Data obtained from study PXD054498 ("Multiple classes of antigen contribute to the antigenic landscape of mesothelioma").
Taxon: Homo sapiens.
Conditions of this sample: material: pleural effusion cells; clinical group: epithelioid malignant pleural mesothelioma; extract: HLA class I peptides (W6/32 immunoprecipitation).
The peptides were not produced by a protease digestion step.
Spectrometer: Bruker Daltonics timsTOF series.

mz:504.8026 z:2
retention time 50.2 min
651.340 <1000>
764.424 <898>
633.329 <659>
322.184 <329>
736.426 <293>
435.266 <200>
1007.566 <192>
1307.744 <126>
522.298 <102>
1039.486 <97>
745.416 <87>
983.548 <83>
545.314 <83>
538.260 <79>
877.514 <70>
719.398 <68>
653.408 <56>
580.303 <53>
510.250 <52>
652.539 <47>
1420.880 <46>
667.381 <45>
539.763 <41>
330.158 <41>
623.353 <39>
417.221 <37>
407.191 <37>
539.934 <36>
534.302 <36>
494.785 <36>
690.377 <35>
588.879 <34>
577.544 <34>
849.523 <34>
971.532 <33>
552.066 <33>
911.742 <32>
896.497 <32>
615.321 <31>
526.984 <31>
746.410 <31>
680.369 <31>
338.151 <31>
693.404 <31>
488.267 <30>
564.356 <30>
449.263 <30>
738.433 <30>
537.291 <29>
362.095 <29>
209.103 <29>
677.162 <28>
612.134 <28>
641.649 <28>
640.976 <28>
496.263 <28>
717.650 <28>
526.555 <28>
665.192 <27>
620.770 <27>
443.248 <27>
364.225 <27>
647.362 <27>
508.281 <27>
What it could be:
  AHIISELIL (0.99)
Mods: none
Elemental formula: C47H81N11O13
Monoisotopic mass: 1007.6015 Da
Precursor error: -10.8 ppm
Bond coverage: 7 of 8
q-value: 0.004
From protein: Far upstream element-binding protein 3 (FUBP3, Q96I24)
Protein positions: 314-322
Observed mass: 1007.591 Da
Peak labels:
b2: 209.10
b3: 322.18
ISE internal: 330.16
HII internal: 364.23
b4: 435.27
IISE internal: 443.25
b5: 522.30
a6: 623.35
b6-H2O: 633.33
b6: 651.34
a7: 736.43
b7-H2O: 746.41
b7: 764.42
a8: 849.52
b8: 877.51